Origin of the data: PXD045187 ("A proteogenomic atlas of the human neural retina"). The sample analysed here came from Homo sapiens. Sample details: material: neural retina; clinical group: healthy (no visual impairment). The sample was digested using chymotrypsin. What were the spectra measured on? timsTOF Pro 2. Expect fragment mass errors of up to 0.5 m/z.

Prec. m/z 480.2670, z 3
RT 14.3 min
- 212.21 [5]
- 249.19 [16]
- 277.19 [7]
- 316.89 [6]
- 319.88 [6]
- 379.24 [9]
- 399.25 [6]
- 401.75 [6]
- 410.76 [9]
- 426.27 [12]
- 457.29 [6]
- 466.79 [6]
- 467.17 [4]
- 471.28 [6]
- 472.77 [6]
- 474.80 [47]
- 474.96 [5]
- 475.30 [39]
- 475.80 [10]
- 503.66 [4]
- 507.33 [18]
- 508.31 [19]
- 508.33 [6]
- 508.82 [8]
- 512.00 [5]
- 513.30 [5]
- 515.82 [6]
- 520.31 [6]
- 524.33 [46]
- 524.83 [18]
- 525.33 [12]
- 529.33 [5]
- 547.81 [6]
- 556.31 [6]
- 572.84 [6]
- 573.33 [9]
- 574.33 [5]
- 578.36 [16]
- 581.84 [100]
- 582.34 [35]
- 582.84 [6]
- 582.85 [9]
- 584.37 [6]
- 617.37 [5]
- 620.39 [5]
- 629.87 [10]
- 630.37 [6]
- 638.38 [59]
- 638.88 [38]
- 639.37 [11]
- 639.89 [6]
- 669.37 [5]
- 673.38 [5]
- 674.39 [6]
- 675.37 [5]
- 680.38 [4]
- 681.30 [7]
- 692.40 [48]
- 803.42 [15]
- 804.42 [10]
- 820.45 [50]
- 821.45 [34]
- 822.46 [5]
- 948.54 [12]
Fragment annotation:
- y3 +GRF, 379.24
- y4 +K, 507.33
- y5 +A, 578.36
- y6 +N, 692.40
- y7 +Q, 820.45
- y7 2+, 410.76
- y8 +K, 948.54
- y8 2+, 474.80
- y9 2+ +V, 524.33
- y10 2+ +D, 581.84
- y11 2+ +L, 638.38
- y11 3+, 426.27
- b2 +YL, 277.19
- b8 2+, 466.79
- y7-NH3, 803.42
- a2, 249.19
- y7-NH3 isotope, 804.42
- y7 isotope, 821.45
Top candidate: YLDVKQNAKGRF
ID confidence: fairly confident, 90%
Alternatives: none found
Molecular formula: C65H103N19O18
Calculated mass: 1437.7728 Da
Precursor error: +4.4 ppm
Explained intensity: 56%
Backbone bonds with an ion: 9 of 11
Observed mass: 1437.779 Da